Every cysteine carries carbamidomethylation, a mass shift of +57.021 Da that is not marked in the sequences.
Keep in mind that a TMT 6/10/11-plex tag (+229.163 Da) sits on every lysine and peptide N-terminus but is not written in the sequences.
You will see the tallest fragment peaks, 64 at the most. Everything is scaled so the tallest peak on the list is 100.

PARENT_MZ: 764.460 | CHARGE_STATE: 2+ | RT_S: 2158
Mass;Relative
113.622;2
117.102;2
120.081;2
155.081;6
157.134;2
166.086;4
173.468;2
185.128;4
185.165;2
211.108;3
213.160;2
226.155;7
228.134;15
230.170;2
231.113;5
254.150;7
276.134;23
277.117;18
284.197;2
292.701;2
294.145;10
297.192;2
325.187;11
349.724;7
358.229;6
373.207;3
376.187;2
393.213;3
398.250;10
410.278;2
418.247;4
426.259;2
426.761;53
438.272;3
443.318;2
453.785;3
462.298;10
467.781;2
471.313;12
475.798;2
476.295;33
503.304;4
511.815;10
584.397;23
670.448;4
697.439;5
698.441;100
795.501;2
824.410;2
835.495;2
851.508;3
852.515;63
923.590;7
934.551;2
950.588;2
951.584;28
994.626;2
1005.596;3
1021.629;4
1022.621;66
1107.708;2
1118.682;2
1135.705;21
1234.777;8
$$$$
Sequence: QLLNPGVAIVQF
Match confidence: near certain
Share of listed intensity explained: 72%
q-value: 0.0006
Cleavage: one end was not made by the enzyme
Stretches of unproven order: none
Explained peaks: imm(F) 120.081, internal PG 155.081, internal AI-CO 157.134, y(1) 166.086, internal AI 185.128, internal IV-CO 185.165, internal IV 213.160, internal LN 228.134, tag ion 230.170, internal PGV 254.150, y(2)-H2O 276.134, y(2)-NH3 277.117, internal VAI 284.197, y(2) 294.145, internal LNP 325.187, b(1) 358.229, y(3)-NH3 376.187, y(3) 393.213, internal LLNP 438.272, a(2) 443.318, b(2) 471.313, b(3) 584.397, a(4) 670.448, b(4) 698.441, b(5) 795.501, b(6)-NH3 835.495, b(6) 852.515, a(7) 923.590, b(7)-NH3 934.551, b(7) 951.584, a(8) 994.626, b(8)-NH3 1005.596, b(8) 1022.621, a(9) 1107.708, b(9)-NH3 1118.682, b(9) 1135.705, b(10) 1234.777

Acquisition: The sample was prepared from Chlamydomonas reinhardtii. Sample details: material: extracellular vesicles from culture medium. The proteins were cleaved with trypsin. Measured on Orbitrap Fusion (HCD).